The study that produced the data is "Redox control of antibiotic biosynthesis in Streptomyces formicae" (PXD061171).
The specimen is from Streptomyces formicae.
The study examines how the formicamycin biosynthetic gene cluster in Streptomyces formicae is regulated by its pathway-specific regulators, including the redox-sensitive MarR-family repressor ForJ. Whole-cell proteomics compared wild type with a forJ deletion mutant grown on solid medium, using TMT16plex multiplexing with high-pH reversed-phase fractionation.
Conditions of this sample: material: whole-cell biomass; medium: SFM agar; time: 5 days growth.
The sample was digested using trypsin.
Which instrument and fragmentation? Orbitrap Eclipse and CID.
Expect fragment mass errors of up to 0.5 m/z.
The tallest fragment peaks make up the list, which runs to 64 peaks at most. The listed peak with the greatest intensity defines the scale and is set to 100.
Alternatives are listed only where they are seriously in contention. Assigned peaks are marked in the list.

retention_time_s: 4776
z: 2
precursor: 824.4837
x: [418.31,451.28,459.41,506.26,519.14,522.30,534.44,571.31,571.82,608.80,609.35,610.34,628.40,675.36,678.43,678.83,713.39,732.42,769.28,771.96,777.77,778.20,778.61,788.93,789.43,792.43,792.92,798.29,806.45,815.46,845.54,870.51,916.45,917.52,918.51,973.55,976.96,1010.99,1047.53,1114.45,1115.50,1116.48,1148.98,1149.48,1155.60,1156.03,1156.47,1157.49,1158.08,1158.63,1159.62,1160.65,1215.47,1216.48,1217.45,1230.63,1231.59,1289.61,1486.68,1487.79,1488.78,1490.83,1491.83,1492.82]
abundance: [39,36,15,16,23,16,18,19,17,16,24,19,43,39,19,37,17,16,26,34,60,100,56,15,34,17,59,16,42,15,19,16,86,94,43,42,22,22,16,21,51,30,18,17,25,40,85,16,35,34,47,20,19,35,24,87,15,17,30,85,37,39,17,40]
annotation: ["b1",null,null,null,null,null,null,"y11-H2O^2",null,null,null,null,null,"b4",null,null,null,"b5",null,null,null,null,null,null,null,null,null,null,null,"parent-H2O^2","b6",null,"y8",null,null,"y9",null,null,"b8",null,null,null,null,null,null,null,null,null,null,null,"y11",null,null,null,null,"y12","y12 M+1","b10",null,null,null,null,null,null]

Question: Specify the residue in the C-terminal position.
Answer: Arginine [R].

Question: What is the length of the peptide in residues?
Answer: It contains 13 residues.

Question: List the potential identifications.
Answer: (tmtpro)-LAGEGITTLELAR, probability 99%

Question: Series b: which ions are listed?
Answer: b1, b4, b5, b6, b8 and b10.

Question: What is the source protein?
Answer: ATP-dependent dethiobiotin synthetase BioD (bioD, A0A291Q1D4), residues 57 to 69.

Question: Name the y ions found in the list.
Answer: y8, y9, y11 and y12.